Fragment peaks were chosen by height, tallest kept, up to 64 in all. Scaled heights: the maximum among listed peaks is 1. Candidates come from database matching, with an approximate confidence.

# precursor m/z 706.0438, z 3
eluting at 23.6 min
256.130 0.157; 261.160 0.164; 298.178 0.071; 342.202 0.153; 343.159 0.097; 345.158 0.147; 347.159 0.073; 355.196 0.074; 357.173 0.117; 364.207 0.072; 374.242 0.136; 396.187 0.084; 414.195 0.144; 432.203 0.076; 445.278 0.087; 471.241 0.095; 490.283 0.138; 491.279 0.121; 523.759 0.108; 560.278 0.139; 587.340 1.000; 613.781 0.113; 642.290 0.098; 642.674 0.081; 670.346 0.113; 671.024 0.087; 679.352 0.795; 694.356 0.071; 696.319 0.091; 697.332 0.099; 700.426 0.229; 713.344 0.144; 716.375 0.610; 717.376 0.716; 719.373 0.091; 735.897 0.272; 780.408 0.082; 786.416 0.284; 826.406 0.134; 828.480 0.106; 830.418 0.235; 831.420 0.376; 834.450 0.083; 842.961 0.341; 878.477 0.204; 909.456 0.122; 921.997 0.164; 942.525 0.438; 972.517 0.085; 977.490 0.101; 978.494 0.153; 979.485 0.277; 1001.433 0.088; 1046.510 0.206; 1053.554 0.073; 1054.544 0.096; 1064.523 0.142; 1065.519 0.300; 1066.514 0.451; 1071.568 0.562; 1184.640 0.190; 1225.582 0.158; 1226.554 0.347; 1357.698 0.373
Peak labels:
b3-H2O: 256.130
b4-H2O: 343.159
b5-H2O: 414.195
b5: 432.203
y5: 491.279
y10 2+: 523.759
y13-H2O 2+: 670.346
y13 2+: 679.352
y14 2+: 735.897
y8: 780.408
y15 2+: 786.416
y16-NH3 2+: 834.450
y16 2+: 842.961
y17 2+: 878.477
y9: 909.456
y18 2+: 921.997
y19 2+: 972.517
y10: 1046.510
y13: 1357.698
Putative peptide: ATTSALTLPTLHESTTSSGLK
Match probability: 99%
Molecular formula: C90H154N24O34; Theoretical neutral mass: 2115.1059 Da; Share of listed intensity explained: 29%; Stretches of unproven order: A1-T2, P9-L11, S14-T16, S17-K21

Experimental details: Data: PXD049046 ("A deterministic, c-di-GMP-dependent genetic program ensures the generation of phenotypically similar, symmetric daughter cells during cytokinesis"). In terms of species, the sample is from Myxococcus xanthus. The sample: material: cells; treatment: biotin 100 µM and cephalexin 35 µg/ml; time: 4 h; medium: 1% CTT liquid medium; extract: streptavidin enrichment of biotinylated proteins, on-bead tryptic digest. Cleaved with trypsin. Precursors were fragmented using HCD; instrument: Orbitrap Exploris 480.